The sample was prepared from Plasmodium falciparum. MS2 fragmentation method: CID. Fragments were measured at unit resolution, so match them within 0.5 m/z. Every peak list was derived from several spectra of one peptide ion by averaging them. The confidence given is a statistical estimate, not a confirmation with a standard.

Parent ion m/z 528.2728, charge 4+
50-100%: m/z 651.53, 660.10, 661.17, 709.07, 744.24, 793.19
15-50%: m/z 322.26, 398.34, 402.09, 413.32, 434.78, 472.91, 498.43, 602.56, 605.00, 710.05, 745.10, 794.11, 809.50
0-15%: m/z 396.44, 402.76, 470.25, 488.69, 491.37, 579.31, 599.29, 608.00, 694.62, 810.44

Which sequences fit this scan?
KGIGGIPADADKNT(ph)IKEFR [0.99]

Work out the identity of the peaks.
[(322.26, "y2"), (396.44, "b9-H2O²⁺"), (413.32, "b5"), (434.78, "y10³⁺"), (472.91, "y11³⁺"), (498.43, "b11²⁺"), (579.31, "y4"), (602.56, "y10-H3PO4²⁺"), (605.00, "y16³⁺"), (651.53, "y10²⁺"), (660.10, "y11-H3PO4²⁺"), (694.62, "b8"), (709.07, "y11²⁺"), (744.24, "y12²⁺ or y13-H3PO4²⁺"), (793.19, "y13²⁺"), (809.50, "b9"), (810.44, "b9 isotope")]

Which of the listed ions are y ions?
y2, y4, y10, y11, y13 and y16.

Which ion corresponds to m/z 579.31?
m/z 579.31 = y4; the last 4 residues (KEFR), charge 1+.

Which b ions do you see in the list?
b5, b8, b9 and b11.